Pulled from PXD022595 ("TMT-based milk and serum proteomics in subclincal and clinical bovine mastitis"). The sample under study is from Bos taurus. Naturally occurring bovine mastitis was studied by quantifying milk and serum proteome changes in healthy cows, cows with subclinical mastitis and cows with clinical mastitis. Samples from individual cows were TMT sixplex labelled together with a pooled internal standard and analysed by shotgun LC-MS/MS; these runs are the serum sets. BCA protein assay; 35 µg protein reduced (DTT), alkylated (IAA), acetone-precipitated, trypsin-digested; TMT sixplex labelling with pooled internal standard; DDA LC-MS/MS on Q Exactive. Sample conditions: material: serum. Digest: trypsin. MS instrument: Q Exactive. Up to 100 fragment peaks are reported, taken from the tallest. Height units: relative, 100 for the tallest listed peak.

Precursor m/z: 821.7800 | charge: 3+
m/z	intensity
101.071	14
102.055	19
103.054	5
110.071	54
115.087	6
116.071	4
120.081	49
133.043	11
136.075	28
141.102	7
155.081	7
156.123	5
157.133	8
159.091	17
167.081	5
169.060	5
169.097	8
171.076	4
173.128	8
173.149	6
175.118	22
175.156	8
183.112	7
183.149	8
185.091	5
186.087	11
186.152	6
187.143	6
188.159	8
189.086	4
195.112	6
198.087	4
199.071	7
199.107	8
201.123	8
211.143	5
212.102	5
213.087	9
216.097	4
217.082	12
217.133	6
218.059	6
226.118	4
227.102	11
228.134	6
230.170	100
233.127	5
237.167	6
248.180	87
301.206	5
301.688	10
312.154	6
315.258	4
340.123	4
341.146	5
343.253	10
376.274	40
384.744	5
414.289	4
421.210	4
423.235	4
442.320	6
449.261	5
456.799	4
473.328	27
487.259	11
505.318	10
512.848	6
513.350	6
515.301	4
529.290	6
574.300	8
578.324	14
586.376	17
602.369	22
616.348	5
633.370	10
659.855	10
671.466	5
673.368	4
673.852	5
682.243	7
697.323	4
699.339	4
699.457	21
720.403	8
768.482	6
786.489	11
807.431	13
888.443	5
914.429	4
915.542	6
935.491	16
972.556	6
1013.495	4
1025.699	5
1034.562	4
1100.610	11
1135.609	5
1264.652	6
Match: [TMT6plex]-IVSGISEGQVETVQSSPITFR
Estimated confidence: very high
Elemental formula: C105[13C]4H180N27[15N]O36
Theoretical neutral mass: 2462.3220 Da
Precursor mass error: -1.5 ppm
Backbone bonds with an ion: 17 of 20
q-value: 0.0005
Observed mass: 2462.318 Da
Order taken from the database: S3-G4, P17-I18, T19-F20
Ions assigned:
* 230.170 = cleaved tag
* 120.081 = imm F
* 175.118 = y1
* 699.457 = b5
* 102.055 = imm E
* 586.376 = b4
* 935.491 = y8
* 101.071 = imm Q
* 807.431 = y7
* 786.489 = b6
* 1100.610 = b9
* 343.253 = b1
* 633.370 = y5
* 720.403 = y6
* 1264.652 = y11
* 915.542 = b7
* 442.320 = b2
* 972.556 = b8
* 768.482 = b6-H2O
* 616.348 = y5-NH3
* 1135.609 = y10
* 671.466 = a5
* 673.852 = y12-NH3++
* 1034.562 = y9
* 315.258 = a1
* 423.235 = y3